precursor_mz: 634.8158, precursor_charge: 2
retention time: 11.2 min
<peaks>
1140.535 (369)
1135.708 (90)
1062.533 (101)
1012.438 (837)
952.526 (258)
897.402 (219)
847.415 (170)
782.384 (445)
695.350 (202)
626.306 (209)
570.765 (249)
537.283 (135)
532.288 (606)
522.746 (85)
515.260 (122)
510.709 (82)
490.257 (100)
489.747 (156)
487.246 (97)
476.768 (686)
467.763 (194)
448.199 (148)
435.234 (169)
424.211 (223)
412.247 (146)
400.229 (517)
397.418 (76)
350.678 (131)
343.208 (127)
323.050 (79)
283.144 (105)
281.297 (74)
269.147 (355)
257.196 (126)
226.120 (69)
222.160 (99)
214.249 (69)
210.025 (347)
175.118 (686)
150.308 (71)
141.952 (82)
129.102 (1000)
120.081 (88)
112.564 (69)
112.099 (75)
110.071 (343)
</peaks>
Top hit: KKDDSYPPYR
Reliability: high
Modified residues: none
Molecular formula: C57H85N15O18
Calculated mass: 1267.6197 Da
Precursor mass error: -2.1 ppm
Bond coverage: 8 of 9
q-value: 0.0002
From protein: Venom factor isoform X1 (LOC106592053, A0ABM3DZ83)
Taxon: Salmo salar
Assignments: [(175.118, "y1"), (257.196, "b2"), (435.234, "y3"), (487.246, "b4"), (515.260, "y4-NH3"), (532.288, "y4"), (570.765, "y9++"), (626.306, "prec-NH3++"), (695.350, "y5"), (782.384, "y6"), (897.402, "y7"), (1012.438, "y8"), (1140.535, "y9")]

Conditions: The material is from Salmo salar. Peptides were produced with trypsin as the protease. Instrument used: Q Exactive. Fragmentation used: HCD.